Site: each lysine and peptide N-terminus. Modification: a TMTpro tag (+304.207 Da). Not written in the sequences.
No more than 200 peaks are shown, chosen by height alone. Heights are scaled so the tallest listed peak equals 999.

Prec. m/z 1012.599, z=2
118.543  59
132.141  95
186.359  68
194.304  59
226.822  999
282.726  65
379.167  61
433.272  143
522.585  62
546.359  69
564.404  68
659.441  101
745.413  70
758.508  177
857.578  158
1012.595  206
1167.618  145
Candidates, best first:
* QLLVVPFDEDLK: very strong
Modifications: only the fixed ones
Molecular formula: C82[13C]14H156N16[15N]4O26
Explained intensity: 45%
Bond coverage: 6 of 11
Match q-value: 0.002
Taxon: Bdellovibrio bacteriovorus
Precursor neutral mass: 2023.183 Da
Stretches of unproven order: P6-D10, L11-K12
What each peak is:
| m/z | ion |
|---|---|
| 1012.595 | precursor^2 |
| 758.508 | b4 |
| 857.578 | b5 |
| 1167.618 | y7 |
| 433.272 | b1 |
| 659.441 | b3 |
| 132.141 | reporter |
| 546.359 | b2 |
| 564.404 | y2 |

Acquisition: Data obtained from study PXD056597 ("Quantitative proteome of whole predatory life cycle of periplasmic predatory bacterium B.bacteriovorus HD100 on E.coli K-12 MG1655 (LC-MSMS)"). Biological source: Bdellovibrio bacteriovorus HD100. Sample conditions: strain: HD100 and K-12 MG1655; material: cell pellet; genotype: wild type; medium: Ca/HEPES buffer. Protease used: trypsin. Acquisition instrument: Orbitrap Fusion Lumos.